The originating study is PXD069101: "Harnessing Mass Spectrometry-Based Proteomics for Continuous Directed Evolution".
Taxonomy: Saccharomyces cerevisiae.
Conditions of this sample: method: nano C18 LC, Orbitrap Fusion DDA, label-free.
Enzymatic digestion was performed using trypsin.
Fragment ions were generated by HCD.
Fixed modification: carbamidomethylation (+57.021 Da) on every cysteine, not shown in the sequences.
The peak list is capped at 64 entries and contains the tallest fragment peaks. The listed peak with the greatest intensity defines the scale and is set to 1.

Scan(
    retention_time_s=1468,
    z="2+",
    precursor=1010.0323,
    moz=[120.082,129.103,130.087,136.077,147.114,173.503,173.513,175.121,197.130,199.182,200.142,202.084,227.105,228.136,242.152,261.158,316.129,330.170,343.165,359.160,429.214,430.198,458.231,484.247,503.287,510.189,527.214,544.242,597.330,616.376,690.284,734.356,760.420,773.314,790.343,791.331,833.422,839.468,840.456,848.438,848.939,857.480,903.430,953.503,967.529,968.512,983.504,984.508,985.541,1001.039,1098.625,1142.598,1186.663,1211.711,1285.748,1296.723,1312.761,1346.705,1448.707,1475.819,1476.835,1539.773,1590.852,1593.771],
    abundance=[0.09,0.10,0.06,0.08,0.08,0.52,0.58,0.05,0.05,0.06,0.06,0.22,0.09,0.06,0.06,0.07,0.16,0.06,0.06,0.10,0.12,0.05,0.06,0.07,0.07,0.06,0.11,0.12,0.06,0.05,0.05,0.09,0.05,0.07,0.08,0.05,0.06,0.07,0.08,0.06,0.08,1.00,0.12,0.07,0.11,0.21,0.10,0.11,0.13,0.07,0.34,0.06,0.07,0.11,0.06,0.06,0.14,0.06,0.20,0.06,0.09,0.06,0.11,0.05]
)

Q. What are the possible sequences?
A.
1) NSNLDYTILQPGSLELNK	99%

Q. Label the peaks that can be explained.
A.
129.103 y1-18
130.087 y1-17
136.077 imm. Y
147.114 y1
200.142 NL-28 internal
202.084 b2
228.136 NL internal
242.152 LQ internal
261.158 y2
316.129 b3
330.170 SLE internal
343.165 NLD internal
429.214 b4
430.198 SNLD internal
484.247 PGSLE internal
503.287 y4
527.214 b5-17
544.242 b5
597.330 PGSLEL internal
616.376 y5
690.284 b6-17
760.420 y7
790.343 b7-18
791.331 b7-17
839.468 y8-18
840.456 y8-17
857.480 y8
903.430 b8-18
967.529 y9-18
968.512 y9-17
985.541 y9
1098.625 y10
1211.711 y11
1312.761 y12
1475.819 y13
1590.852 y14

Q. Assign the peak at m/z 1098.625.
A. The ion y10 accounts for m/z 1098.625: the last 10 residues (LQPGSLELNK), charge 1+.